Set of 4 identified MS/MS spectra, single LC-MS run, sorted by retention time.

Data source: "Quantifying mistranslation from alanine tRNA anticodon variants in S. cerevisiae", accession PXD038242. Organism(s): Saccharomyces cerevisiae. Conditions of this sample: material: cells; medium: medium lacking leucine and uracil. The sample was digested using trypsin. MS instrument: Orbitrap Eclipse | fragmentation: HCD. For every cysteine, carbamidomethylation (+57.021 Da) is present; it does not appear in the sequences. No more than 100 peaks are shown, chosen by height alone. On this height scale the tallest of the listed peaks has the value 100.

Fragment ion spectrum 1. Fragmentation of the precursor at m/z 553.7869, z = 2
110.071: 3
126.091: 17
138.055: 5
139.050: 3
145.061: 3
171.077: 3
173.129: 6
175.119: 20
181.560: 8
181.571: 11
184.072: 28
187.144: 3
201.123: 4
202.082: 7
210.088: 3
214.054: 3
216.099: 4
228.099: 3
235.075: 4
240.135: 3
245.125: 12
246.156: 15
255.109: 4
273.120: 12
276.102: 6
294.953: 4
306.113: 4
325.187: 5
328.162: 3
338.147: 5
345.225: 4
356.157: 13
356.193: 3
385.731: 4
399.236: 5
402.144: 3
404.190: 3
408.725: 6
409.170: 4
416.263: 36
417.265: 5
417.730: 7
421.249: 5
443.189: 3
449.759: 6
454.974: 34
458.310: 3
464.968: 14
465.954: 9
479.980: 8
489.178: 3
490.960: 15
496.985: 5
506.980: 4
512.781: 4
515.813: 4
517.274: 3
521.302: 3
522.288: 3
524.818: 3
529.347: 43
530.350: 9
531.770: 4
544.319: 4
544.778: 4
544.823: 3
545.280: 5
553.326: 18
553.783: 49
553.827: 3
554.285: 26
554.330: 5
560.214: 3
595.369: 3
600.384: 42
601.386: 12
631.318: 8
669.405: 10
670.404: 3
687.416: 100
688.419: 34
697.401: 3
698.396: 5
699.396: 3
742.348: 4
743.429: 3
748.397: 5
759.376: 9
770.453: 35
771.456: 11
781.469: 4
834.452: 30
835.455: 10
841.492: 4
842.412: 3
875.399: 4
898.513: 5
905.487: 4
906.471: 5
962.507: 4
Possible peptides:
#1 GSGAM(+15.99)SAIK(+42.01)AR | 99%
Modifications: oxidation on M5 and acetylation on K9 | Formula: C44H79N15O16S | Error: +3.8 ppm | From protein: Mitochondrial import inner membrane translocase subunit TIM17 (TIM17, P39515) | Organism: Saccharomyces cerevisiae
Explained peaks: K(ac)-NH3 immonium 126.091; b2 145.061; y1 175.119; b3-H2O 184.072; b3 202.082; int. SGA 216.099; int. M(+15.99)S 235.075; a4 245.125; y2 246.156; b4-H2O 255.109; b4 273.120; int. GAM(+15.99) 276.102; int. AM(+15.99)S 306.113; b5-CH4SO 356.157; y7-CH4SO^2 385.731; y3-NH3 399.236; b5-H2O 402.144; y7-H2O^2 408.725; y3 416.263; y3 isotope 417.265; y7^2 417.730; b6-CH4SO 443.189; b6-H2O 489.178; y4 529.347; y4 isotope 530.350; p-H2O^2 544.778; p-H2O^2 isotope 545.280; p^2 553.783; p^2 isotope 554.285; b7-H2O 560.214; y5 600.384; y5 isotope 601.386; y6-H2O 669.405; y6-H2O isotope 670.404; y6 687.416; y6 isotope 688.419; y7-CH4SO 770.453; y7-CH4SO isotope 771.456; y7 834.452; y7 isotope 835.455; y8-CH4SO 841.492; y9-CH4SO 898.513; y8 905.487; y9 962.507
Probable co-eluting peptide: VTM(+15.99)QNLNDR (2+, m/z 553.77): b2 201.123; y3 404.190; y4 517.274; y5 631.318; y6 759.376

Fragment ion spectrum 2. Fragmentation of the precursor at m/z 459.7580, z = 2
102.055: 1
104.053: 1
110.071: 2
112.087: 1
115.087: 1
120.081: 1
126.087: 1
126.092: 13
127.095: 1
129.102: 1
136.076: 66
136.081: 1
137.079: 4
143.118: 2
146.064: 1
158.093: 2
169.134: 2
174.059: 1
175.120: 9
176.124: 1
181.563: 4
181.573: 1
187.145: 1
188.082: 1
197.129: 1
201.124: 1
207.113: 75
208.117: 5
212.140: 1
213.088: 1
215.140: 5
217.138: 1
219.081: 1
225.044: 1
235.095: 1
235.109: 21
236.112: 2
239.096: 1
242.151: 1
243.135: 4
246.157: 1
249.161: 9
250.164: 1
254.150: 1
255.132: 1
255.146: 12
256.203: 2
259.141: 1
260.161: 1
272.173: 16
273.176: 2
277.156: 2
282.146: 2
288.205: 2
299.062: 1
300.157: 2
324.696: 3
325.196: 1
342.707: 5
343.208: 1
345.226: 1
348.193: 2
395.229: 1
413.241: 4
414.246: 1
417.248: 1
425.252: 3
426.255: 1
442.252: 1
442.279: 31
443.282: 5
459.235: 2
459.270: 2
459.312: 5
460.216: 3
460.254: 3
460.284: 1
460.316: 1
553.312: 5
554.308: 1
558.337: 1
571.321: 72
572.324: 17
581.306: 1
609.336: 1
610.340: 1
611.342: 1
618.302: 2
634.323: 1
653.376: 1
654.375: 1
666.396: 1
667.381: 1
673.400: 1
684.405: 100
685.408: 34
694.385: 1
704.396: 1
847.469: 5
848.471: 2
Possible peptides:
#1 AYLEK(+42.01)PR | 99%
Modifications: acetylation on K5 | Formula: C42H67N11O12 | Error: +4.8 ppm
Explained peaks: E immonium 102.055; R-NH3 immonium 112.087; K(ac)-NH3 immonium 126.092; K(ac)-NH3 immonium isotope 127.095; Y immonium 136.076; Y immonium isotope 137.079; K(ac) immonium 143.118; y1-NH3 158.093; y1 175.120; y1 isotope 176.124; a2 207.113; a2 isotope 208.117; int. LE-CO 215.140; b2 235.109; b2 isotope 236.112; int. LE 243.135; y2-NH3 255.146; y2 272.173; y2 isotope 273.176; y4-H2O^2 277.156; int. EK(+42.01)-H2O 282.146; int. EK(+42.01) 300.157; y5^2 342.707; y5^2 isotope 343.208; b3 348.193; int. LEK(+42.01)-H2O 395.229; int. LEK(+42.01) 413.241; int. LEK(+42.01) isotope 414.246; y3-NH3 425.252; y3-NH3 isotope 426.255; y3 442.279; y3 isotope 443.282; y4-H2O 553.312; y4 571.321; y4 isotope 572.324; y5-H2O 666.396; y5-NH3 667.381; y5 684.405; y5 isotope 685.408; y6 847.469; y6 isotope 848.471

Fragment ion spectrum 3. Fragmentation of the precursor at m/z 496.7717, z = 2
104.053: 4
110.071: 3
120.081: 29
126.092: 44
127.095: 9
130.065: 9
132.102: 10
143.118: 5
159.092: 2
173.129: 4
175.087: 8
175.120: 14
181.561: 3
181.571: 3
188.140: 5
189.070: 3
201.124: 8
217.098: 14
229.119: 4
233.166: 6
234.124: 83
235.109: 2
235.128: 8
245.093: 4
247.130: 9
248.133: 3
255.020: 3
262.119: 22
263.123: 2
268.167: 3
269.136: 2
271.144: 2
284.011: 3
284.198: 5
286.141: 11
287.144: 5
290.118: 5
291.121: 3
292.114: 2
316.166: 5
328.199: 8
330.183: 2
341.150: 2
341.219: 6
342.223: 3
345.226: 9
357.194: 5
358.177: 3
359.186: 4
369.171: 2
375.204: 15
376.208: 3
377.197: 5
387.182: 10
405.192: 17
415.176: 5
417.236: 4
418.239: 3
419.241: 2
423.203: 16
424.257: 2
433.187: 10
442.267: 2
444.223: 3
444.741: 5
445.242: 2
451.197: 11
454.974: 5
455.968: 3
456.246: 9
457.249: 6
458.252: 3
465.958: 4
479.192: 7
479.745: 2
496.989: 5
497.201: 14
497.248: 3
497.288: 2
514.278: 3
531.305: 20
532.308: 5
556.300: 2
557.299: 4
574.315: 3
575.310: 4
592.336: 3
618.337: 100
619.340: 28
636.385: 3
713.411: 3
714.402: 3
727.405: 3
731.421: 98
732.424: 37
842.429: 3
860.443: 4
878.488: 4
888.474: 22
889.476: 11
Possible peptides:
#1 NFLSWK(+42.01)R | 99%
Modifications: acetylation on K6 | Formula: C47H69N13O11 | Error: +4.9 ppm | From protein: Myosin-2 (MYO2, P19524) | Organism: Saccharomyces cerevisiae
Explained peaks: F immonium 120.081; K(ac)-NH3 immonium 126.092; K(ac)-NH3 immonium isotope 127.095; K(ac) immonium 143.118; W immonium 159.092; int. LS-CO 173.129; y1 175.120; int. LS 201.124; a2 234.124; a2 isotope 235.128; b2-NH3 245.093; b2 262.119; b2 isotope 263.123; y2-NH3 328.199; y2 345.226; b3-H2O 357.194; b3-NH3 358.177; b3 375.204; b3 isotope 376.208; b4-H2O 444.223; y3-NH3 514.278; y3 531.305; y3 isotope 532.308; y4 618.337; y4 isotope 619.340; y5-H2O 713.411; y5-NH3 714.402; y5 731.421; y5 isotope 732.424; y6 878.488

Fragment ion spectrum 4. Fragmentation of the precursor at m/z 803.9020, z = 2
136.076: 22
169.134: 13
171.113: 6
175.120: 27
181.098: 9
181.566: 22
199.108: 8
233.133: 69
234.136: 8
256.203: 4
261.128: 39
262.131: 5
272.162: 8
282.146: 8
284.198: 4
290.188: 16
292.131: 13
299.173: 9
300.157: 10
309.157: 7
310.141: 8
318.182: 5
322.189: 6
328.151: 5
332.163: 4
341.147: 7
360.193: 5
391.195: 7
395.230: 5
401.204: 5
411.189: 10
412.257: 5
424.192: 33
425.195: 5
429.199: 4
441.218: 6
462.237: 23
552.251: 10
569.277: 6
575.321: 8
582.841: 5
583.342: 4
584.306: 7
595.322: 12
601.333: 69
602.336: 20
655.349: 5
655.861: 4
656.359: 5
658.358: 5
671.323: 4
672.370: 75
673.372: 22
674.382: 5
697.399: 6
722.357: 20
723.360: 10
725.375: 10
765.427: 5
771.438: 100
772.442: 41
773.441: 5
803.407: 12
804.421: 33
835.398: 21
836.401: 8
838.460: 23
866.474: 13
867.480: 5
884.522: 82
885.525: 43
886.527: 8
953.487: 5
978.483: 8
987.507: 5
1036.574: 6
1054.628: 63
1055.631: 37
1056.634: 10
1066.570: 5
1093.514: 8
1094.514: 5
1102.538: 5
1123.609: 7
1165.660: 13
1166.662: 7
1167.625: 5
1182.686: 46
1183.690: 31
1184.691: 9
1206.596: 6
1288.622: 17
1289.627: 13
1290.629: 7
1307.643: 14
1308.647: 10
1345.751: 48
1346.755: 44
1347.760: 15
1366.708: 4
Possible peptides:
#1 K(+42.01)ETLDQEWNFVR | 90%
Modifications: acetylation on K1 | Formula: C72H107N19O23 | Error: +6.7 ppm | From protein: Inactive deaminase YJL070C (YJL070C, P40361) | Organism: Saccharomyces cerevisiae
Explained peaks: y1 175.120; a2 272.162; b2-H2O 282.146; b2 300.157; b3 401.204; y7 978.483; y8 1093.514; y8 isotope 1094.514; y9 1206.596; y10 1307.643; y10 isotope 1308.647